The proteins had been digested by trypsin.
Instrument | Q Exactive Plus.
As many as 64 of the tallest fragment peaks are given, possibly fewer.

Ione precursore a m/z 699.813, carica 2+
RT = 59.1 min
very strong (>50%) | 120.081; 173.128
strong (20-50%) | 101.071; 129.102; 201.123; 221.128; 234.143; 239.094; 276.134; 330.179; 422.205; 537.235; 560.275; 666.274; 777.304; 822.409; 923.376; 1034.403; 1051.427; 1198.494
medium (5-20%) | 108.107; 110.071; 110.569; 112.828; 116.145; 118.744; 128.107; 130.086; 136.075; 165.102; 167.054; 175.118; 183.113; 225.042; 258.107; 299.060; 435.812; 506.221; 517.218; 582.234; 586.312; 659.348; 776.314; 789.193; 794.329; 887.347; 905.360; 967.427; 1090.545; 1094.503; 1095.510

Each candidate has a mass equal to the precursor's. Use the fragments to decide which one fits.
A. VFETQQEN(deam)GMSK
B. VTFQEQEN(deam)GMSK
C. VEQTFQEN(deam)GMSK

Chosen: B (VTFQEQEN(deam)GMSK). For the b and y ions, the match counts are 5 for A, 9 for B and 5 for C.

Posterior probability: 99%
Assignments: 234.143 y2 | 422.205 y4 | 537.235 y5 | 666.274 y6 | 794.329 y7 | 923.376 y8 | 1051.427 y9 | 1198.494 y10 | 201.123 b2 | 129.102 y1-H2O | 130.086 y1-NH3 | 776.314 y7-H2O | 777.304 y7-NH3 | 905.360 y8-H2O | 1034.403 y9-NH3 | 517.218 y9-H2O^2 | 183.113 b2-H2O | 330.179 b3-H2O | 173.128 a2 | 258.107 int QE | 276.134 int FQ | 506.221 int TFQE | 101.071 immonium Q | 120.081 immonium F